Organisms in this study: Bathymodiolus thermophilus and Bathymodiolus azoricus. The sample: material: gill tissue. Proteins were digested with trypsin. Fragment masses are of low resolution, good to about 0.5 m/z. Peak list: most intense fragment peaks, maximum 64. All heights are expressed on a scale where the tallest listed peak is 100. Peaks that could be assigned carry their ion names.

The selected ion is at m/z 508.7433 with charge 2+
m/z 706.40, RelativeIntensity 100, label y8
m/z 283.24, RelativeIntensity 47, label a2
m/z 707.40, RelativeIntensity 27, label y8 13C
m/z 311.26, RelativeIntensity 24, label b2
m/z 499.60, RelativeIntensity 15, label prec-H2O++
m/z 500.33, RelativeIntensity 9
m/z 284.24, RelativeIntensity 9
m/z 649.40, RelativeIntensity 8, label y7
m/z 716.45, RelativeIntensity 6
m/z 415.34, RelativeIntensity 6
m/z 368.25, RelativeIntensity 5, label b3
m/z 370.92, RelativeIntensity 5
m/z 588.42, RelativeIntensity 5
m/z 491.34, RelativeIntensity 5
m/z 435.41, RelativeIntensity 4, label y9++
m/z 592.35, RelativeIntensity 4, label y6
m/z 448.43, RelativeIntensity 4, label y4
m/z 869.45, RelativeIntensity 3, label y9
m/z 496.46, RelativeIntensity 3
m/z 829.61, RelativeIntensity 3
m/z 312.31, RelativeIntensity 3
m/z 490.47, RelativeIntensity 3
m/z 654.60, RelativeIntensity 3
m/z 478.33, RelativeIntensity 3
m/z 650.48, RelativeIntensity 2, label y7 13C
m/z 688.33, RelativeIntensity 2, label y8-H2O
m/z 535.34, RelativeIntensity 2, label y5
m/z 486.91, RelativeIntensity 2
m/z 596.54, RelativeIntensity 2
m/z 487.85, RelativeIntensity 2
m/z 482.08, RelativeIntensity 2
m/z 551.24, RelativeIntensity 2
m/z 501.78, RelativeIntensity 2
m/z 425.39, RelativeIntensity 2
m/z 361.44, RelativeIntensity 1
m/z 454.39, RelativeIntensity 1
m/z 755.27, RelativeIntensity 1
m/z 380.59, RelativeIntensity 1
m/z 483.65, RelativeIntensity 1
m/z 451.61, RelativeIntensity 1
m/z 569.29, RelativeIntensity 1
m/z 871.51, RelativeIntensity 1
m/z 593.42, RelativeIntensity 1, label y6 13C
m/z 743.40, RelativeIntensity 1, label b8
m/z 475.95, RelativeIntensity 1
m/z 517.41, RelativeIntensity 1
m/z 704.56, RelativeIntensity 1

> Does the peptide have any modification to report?
Modifications to report: none.

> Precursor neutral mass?
1015.472 Da = 2 × (m/z − 1.00728).

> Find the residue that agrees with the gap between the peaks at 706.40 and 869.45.
Gap of 163.05 observed, consistent with residue mass 163.06 for tyrosine (Y).

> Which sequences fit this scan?
FYGGGSSSVR (99%)

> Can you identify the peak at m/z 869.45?
m/z 869.45 is due to y9, that is, the last 9 residues (YGGGSSSVR), charge 1+.

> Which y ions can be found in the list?
y4, y5, y6, y7, y8 and y9.

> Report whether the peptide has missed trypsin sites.
No missed cleavages.

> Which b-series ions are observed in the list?
b2, b3 and b8.